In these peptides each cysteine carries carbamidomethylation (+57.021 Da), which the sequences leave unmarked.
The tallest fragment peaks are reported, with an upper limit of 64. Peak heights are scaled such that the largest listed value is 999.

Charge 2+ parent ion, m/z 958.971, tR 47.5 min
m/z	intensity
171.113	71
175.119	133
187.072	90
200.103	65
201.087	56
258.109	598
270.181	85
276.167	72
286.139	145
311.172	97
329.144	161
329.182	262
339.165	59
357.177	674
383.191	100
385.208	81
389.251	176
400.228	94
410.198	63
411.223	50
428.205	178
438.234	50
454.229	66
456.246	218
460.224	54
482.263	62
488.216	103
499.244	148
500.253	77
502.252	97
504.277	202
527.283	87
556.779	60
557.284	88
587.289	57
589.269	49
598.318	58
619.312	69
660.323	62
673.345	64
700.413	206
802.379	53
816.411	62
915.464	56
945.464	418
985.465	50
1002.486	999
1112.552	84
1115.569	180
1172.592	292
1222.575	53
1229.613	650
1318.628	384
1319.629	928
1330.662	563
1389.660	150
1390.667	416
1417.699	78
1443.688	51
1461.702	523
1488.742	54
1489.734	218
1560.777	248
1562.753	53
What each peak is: y1 (175.119), y2 (276.167), y3 (389.251), y4 (504.277), y8 (945.464), y9 (1002.486), y10 (1115.569), y11 (1172.592), y12 (1229.613), y13 (1330.662), y14 (1461.702), y15 (1560.777), b2 (187.072), b3 (258.109), b4 (357.177), b5 (456.246), b6 (587.289), b9 (802.379), b10 (915.464), y9-NH3 (985.465), y14-H2O (1443.688), b4-H2O (339.165), b5-H2O (438.234), a4 (329.182), AV internal (171.113), AVV internal (270.181), DAV internal (286.139), DAVV internal (385.208)
Putative IDs:
#1 ADAVVMTGGLGPTQDDLTR: secure
Chemical formula: C79H133N23O30S; Calculated monoisotopic mass: 1915.9309 Da; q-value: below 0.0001
Another precursor seems to contribute: AGAEVVAPSGMMDGQVGAIR/2 at m/z 958.47, with b3 (200.103), b4 (329.144), b6 (527.283), b7 (598.318), y7 (700.413), y13 (1318.628), y14 (1389.660)

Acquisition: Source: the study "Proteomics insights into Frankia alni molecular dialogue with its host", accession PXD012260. The specimen is from Frankia alni ACN14a. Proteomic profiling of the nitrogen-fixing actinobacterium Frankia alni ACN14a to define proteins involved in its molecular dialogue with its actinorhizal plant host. Conditions of this sample: strain: ACN14a. Protein cleavage by trypsin. The mass spectrometer used for acquisition was Q Exactive.